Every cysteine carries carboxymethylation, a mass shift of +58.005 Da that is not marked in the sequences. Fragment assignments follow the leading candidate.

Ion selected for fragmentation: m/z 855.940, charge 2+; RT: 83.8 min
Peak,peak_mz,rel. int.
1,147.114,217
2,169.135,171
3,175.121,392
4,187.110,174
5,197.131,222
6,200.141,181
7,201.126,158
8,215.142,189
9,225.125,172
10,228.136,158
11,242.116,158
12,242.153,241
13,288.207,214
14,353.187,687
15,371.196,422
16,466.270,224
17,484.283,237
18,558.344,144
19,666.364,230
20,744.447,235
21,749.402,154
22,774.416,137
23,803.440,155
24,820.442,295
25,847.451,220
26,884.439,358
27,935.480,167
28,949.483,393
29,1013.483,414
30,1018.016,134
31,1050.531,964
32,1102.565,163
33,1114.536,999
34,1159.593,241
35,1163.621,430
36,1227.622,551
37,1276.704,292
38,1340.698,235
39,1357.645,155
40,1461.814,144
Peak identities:
175.121,y1
200.141,internal NL-CO
215.142,a2
225.125,b2-H2O
228.136,internal NL
242.153,internal LQ
288.207,y2
353.187,b3-H2O
371.196,b3
466.270,b4-H2O
484.283,b4
666.364,y5
749.402,y6-CH4SO
820.442,y7-CH4SO
884.439,y7
949.483,y8-CH4SO
1013.483,y8
1050.531,y9-CH4SO
1114.536,y9
1163.621,y10-CH4SO
1227.622,y10
1276.704,y11-CH4SO
1340.698,y11
ID: ELQLLTEAM[Oxidation]YTNLR
Chance of being right: 0.99
Modified residues: oxidation on M9
Formula: C74H123N19O25S
Calculated mass: 1709.8658 Da
Intensity explained: 74%
Bonds covered: 8 of 13
Precursor neutral mass: 1709.865 Da
Order taken from the database: E1-Q3, A8-M9, Y10-N12

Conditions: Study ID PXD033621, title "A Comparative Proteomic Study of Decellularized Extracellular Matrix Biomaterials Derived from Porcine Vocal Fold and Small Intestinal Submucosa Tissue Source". Taxon: Sus scrofa. Recorded for this sample: material: small intestinal submucosa; treatment: decellularized (commercial). The enzyme used for digestion was trypsin. Spectrometer: Orbitrap Fusion.